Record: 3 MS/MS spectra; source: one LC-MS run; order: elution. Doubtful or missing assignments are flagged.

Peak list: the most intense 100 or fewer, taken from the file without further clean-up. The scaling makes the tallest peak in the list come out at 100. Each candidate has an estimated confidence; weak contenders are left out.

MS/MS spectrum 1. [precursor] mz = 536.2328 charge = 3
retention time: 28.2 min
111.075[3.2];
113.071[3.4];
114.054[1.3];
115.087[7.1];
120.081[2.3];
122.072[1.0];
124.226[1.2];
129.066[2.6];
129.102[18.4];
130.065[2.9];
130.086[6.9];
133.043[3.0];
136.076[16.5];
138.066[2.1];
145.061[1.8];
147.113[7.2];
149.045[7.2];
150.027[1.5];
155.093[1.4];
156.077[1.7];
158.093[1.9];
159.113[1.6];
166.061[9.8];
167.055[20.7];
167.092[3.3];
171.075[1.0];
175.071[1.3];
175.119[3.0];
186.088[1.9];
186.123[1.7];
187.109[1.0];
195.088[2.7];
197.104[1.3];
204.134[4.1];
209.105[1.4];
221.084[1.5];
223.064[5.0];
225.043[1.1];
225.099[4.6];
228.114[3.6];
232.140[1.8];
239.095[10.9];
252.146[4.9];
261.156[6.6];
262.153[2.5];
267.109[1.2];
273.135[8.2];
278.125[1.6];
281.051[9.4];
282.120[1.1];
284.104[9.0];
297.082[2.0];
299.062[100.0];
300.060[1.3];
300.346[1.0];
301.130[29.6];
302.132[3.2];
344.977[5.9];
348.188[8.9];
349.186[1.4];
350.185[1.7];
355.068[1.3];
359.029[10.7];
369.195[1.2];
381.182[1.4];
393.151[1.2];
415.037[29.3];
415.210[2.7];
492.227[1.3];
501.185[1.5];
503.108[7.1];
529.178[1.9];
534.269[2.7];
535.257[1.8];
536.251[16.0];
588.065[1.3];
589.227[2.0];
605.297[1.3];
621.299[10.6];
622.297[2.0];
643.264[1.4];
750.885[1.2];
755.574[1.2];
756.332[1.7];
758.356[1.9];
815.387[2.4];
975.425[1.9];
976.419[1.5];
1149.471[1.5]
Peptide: YHRSSC[Carbamidomethyl]GHSWSGGK with an M+1 precursor, 0.90
PTMs: carbamidomethylation on C6; Cleavages seen: 10 of 13; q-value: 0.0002; Taxon: Homo sapiens; Order not shown by the fragments: Y1-H2, S4-C6
Matched peaks: 301.130 -> b2; 129.102 -> y1-H2O; 136.076 -> imm. Y; 621.299 -> y6; 348.188 -> y4; 273.135 -> a2; 147.113 -> y1; 130.086 -> y1-NH3; 261.156 -> y3; 204.134 -> y2; 302.132 -> b2 13C; 133.043 -> imm. C(cam); 534.269 -> y5; 815.387 -> y8; 622.297 -> y6 13C; 758.356 -> y7; 186.123 -> y2-H2O; 1149.471 -> y11; 282.120 -> internal-GHS; 187.109 -> y2-NH3

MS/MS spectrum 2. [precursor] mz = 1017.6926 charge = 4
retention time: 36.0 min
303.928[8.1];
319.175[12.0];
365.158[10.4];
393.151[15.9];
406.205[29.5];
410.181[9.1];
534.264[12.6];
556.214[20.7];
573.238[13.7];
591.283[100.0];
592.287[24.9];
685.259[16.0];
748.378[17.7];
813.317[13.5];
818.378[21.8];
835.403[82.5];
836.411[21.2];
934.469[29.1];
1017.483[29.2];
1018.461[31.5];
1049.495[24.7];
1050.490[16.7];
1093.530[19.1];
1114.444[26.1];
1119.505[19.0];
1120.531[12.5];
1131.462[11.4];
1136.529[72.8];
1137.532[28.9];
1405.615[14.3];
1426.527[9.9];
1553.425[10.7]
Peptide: QGSHYEQSVDSSGHSGSHHSHTTSQERSDVSRGQ[Deamidated]SGSR with an M+1 precursor, 0.60; or QGSHYEQSVDSSGHSGSHHSHTTSQERSDVSRGQSGSR with an M+2 precursor, 0.15; or QGSHYEQSVDSSGHSGSHHSHTTSQ[Deamidated]ERSDVSRGQSGSR with an M+1 precursor, 0.10
Taxon: Homo sapiens
Matched peaks, assuming the first: 835.403 -> y8; 1136.529 -> y11; 406.205 -> y4; 934.469 -> y9; 1137.532 -> y11 13C; 1114.444 -> b10-NH3; 1049.495 -> y10; 818.378 -> y8-NH3; 836.411 -> y8 13C; 556.214 -> b5-NH3; 1119.505 -> y11-NH3; 748.378 -> y7; 1050.490 -> y10 13C; 685.259 -> b6-NH3; 393.151 -> b4-NH3; 573.238 -> b5; 813.317 -> b7-NH3; 319.175 -> y3; 1131.462 -> b10; 410.181 -> b4

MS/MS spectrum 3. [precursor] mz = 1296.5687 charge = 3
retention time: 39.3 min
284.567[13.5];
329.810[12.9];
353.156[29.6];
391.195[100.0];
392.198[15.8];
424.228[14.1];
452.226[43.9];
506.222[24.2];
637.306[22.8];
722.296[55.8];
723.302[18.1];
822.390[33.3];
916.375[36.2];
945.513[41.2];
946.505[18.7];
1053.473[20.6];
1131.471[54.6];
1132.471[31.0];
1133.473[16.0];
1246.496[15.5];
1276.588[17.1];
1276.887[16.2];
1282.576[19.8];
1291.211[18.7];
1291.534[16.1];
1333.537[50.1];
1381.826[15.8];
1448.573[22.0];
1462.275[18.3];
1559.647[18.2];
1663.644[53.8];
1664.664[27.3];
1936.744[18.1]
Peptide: HSQVGQGQSSGPRTSRNQGSSVSQDSDSQGHSEDSER with an M+2 precursor, 0.45; or HSQVGQGQSSGPRTSRN[Deamidated]QGSSVSQDSDSQGHSEDSER with an M+1 precursor, 0.30; or HSQVGQGQSSGPRTSRNQ[Deamidated]GSSVSQDSDSQGHSEDSER with an M+1 precursor, 0.05; or HSQVGQGQSSGPRTSRNQGSSVSQ[Deamidated]DSDSQGHSEDSER with an M+1 precursor, 0.05
Taxon: Homo sapiens
Matched peaks, assuming the first: 391.195 -> y3; 722.296 -> y6; 1131.471 -> y10; 1663.644 -> y15; 1333.537 -> y12; 452.226 -> b4; 916.375 -> y8; 822.390 -> b8; 1132.471 -> y10 13C; 353.156 -> b3; 506.222 -> y4; 637.306 -> b6; 1448.573 -> y13; 1053.473 -> b11; 723.302 -> y6 13C; 1133.473 -> y10 13C2; 392.198 -> y3 13C; 1246.496 -> y11; 424.228 -> a4

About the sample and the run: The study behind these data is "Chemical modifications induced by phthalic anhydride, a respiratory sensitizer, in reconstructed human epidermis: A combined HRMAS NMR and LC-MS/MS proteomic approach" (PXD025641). Source species: Homo sapiens. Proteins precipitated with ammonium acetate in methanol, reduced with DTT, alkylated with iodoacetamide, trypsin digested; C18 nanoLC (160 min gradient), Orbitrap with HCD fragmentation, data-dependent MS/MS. The sample: material: reconstructed human epidermis; treatment: phthalic anhydride (13C). Digestion protease: trypsin. Instrument: Q Exactive HF.